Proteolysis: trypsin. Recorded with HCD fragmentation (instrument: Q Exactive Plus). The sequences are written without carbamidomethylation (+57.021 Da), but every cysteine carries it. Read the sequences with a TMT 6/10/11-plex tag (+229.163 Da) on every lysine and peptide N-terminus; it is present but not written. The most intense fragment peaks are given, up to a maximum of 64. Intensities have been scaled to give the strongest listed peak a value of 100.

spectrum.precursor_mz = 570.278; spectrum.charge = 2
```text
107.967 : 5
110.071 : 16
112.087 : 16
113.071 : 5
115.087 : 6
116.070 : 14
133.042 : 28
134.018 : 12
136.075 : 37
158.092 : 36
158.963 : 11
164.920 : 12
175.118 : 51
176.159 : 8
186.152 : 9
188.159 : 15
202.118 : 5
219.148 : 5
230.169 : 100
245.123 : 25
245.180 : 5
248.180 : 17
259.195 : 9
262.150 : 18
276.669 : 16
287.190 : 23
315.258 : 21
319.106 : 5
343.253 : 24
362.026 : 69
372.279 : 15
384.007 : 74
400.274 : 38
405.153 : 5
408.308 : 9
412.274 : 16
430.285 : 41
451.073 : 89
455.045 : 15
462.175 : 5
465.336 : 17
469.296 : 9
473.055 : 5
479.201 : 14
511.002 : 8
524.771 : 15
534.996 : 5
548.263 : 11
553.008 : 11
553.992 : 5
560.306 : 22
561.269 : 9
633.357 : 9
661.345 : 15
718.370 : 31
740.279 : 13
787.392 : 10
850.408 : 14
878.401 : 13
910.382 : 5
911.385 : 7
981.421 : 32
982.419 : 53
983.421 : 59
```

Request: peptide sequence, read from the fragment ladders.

The precursor ion (m/z 570.278, charge 2+) has a neutral mass of 1138.541 Da.

y-ion ladder, read starting at the C-terminus, from H2O plus a proton (19.018):
y1 175.118: +156.100 = R
y2 262.150: +87.032 = S
y4 479.201: +217.051 = tentatively C(+57.02) + G, order unknown
y6 740.279: +261.078 = tentatively C(+57.02) + T, or M(+15.99) + N, order unknown
Last y -> MH+ (whole peptide): 399.27 = tentatively A + V, or G + L/I, after taking off the terminal +229.16, order unknown

The b ladder begins at 1.007 (a proton) and is read from the N-terminus:
b1 287.190: +286.183 = G with the terminal +229.16
b2 400.274: +113.084 = L/I
b3 560.306: +160.032 = C(+57.02)
b4 661.345: +101.039 = T
b5 718.370: +57.025 = G
b6 878.401: +160.031 = C(+57.02)
Whole peptide (MH+, less water) minus the last b ion: 243.14 = tentatively R + S, order unknown

The sequence assigned to this spectrum is GLCTGCSR, and its computed mass is 1138.543 Da. The mass differences alone cannot distinguish L from I.

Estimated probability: 99%
Marked peaks: 175.118 is y1; 262.150 is y2; 479.201 is y4; 740.279 is y6; 287.190 is b1; 400.274 is b2; 560.306 is b3; 661.345 is b4; 718.370 is b5; 878.401 is b6; 158.092 is y1-NH3; 245.123 is y2-NH3; 405.153 is y3-NH3; 462.175 is y4-NH3; 259.195 is a1; 372.279 is a2; 633.357 is a4; 850.408 is a6; 561.269 is p-H2O^2; 319.106 is int CTG; 112.087 is imm(R-NH3); 133.042 is imm(C(cam)); 230.169 is cleaved tag